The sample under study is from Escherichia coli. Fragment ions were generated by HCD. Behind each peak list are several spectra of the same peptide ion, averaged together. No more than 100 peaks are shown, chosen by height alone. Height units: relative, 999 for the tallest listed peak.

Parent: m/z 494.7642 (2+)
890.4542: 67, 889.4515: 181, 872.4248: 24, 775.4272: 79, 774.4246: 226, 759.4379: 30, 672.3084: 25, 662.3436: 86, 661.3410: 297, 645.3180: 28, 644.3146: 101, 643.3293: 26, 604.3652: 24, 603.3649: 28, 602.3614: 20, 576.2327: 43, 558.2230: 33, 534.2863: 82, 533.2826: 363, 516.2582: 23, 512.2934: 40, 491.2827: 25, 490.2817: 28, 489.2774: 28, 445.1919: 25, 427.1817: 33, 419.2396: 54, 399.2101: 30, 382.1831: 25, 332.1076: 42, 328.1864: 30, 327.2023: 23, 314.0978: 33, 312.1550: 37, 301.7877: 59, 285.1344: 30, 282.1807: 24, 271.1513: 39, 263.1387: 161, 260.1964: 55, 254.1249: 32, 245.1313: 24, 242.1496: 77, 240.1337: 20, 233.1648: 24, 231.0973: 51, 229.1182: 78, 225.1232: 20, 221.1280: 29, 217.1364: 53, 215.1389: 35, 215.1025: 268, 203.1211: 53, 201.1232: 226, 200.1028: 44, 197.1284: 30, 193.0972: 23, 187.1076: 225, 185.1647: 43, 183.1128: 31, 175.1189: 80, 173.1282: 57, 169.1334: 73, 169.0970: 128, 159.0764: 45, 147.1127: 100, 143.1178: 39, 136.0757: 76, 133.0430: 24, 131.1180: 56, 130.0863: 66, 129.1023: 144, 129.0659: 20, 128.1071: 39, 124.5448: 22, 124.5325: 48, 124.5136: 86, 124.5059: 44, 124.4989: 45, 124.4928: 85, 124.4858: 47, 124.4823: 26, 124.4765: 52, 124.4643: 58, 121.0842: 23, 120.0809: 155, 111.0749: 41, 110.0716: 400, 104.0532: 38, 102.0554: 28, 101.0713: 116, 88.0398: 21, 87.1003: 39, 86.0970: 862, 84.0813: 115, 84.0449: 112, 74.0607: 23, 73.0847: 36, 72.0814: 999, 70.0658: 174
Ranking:
1. VDLQNRPF - 99%
Chemical formula: C44H69N13O13 | Calculated monoisotopic mass: 987.5138 Da | From protein: Thioredoxin reductase (trxB, P0A9P4) | Location: 88-95 | Taxon: Escherichia coli | Stretches of unproven order: P7-F8
Fragment assignments:
imm(P) 70.0658
imm(V) 72.0814
imm(V) isotope 73.0847
imm(Q-NH3) 84.0449
imm(L/I) 86.0970
imm(L/I) isotope 87.1003
imm(D) 88.0398
imm(Q) 101.0713
imm(F) 120.0809
imm(F) isotope 121.0842
a_2 187.1076
internal DL-CO 201.1232
b_2 215.1025
internal DL 229.1182
internal LQ 242.1496
y_2-H2O 245.1313
y_2 263.1387
internal NR 271.1513
b_3 328.1864
internal QNR 399.2101
y_3 419.2396
internal LQNR 512.2934
y_4-NH3 516.2582
y_4 533.2826
y_4 isotope 534.2863
y_5-NH3 644.3146
y_5-NH3 isotope 645.3180
y_5 661.3410
y_5 isotope 662.3436
y_6 774.4246
y_6 isotope 775.4272
y_7-NH3 872.4248
y_7 889.4515
y_7 isotope 890.4542